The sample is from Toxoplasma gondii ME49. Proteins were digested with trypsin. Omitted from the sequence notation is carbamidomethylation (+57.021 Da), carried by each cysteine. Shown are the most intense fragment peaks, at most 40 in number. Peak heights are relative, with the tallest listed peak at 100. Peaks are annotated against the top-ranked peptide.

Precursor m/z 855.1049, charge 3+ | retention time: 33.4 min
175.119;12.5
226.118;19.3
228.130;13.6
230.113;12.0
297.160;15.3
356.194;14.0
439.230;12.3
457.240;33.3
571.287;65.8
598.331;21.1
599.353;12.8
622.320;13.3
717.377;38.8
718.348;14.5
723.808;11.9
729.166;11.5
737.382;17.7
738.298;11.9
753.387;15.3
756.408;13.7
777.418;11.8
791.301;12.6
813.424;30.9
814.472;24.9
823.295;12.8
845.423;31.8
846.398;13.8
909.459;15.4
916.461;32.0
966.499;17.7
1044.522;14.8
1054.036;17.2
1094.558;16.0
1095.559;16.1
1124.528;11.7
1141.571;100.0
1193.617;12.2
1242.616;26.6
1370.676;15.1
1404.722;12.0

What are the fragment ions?
175.119: y1; 845.423: y8; 916.461: y9; 1044.522: y10; 1141.571: y11; 571.287: y11^2+; 1242.616: y12; 1370.676: y13; 1054.036: y22^2+; 356.194: b4; 457.240: b5; 753.387: b8; 966.499: b11; 1094.558: b13; 1193.617: b14; 1095.559: y23-18^2+; 439.230: b5-18; 1404.722: b16-18; 226.118: int PQ; 230.113: int QT

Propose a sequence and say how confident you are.
1. AGVQTPQAGVGAGVQTPQAQGGATQQR (0.99)

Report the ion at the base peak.
m/z 1141.571 is y11: the last 11 residues (PQAQGGATQQR), charge 1+.

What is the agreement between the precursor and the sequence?
The calculated m/z is 855.1039, so the error is +1.2 ppm.

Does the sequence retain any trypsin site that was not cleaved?
None present.

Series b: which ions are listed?
b4, b5, b8, b11, b13 and b14.